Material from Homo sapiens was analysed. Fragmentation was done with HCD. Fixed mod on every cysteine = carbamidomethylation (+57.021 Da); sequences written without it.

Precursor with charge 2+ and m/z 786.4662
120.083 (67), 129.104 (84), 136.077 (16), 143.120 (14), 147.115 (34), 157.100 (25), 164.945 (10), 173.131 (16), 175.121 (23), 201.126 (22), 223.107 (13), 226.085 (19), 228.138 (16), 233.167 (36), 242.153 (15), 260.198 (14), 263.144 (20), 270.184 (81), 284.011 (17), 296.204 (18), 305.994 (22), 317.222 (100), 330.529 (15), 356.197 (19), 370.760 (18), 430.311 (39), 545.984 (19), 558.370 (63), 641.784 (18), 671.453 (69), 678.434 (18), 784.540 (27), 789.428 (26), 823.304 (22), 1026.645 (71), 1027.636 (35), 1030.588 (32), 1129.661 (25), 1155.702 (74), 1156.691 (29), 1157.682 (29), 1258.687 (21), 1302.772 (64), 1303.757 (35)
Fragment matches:
147.115,y1
260.198,y2
317.222,y3
430.311,y4
558.370,y5
671.453,y6
784.540,y7
1026.645,y9
1155.702,y10
1302.772,y11
157.100,b2
270.184,b3
129.104,a2
242.153,internal-QL
356.197,internal-NQL
120.083,imm. F
First choice: GVLFENQLLQIGLK
Probability: 99%
Modifications: none
Precursor mass error: +6.1 ppm
Bonds covered: 11 of 13
Protein: AP-2 complex subunit alpha-2 (AP2A2, O94973)
Protein positions: 715-728
Residues whose order the peaks leave open: G1-V2, N6-Q7